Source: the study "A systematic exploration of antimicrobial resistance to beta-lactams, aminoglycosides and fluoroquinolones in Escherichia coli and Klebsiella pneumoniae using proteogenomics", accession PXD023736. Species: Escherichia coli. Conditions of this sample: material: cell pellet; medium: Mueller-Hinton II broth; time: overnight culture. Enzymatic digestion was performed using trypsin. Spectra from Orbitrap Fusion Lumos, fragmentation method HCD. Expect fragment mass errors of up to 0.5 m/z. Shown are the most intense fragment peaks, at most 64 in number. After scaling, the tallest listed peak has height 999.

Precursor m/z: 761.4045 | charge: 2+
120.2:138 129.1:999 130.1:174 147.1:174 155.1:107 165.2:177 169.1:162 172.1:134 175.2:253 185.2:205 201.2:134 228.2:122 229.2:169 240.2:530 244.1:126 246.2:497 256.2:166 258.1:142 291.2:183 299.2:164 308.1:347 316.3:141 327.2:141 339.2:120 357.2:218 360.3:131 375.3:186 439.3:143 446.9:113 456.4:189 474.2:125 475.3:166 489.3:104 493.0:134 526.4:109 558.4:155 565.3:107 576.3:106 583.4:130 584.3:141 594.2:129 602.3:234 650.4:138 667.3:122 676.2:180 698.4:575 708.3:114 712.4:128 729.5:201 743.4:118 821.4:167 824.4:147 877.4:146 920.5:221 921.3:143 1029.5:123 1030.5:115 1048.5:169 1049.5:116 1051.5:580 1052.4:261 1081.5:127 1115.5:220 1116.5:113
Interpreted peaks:
mz,ion
155.1,b2-17
172.1,b2
228.2,y2-18
229.2,y2-17
246.2,y2
357.2,y3-18
375.3,y3
474.2,y4
475.3,b5-18
576.3,b6-18
594.2,b6
602.3,y5
708.3,b7
821.4,b8
920.5,b9
921.3,b9 isotope
1029.5,y9
1048.5,b10
1049.5,b10 isotope
Rank 1: GNPSHTNLVQVEKV (0.99)
Modified residues: none
Calculated monoisotopic mass: 1520.7947 Da
Precursor mass error: -0.2 ppm
Share of listed intensity explained: 26%
Bond coverage: 9 of 13
Protein match: Dimethyl sulfoxide reductase DmsA (dmsA, P18775)
Residues: 801-814
Measured neutral mass: 1520.794 Da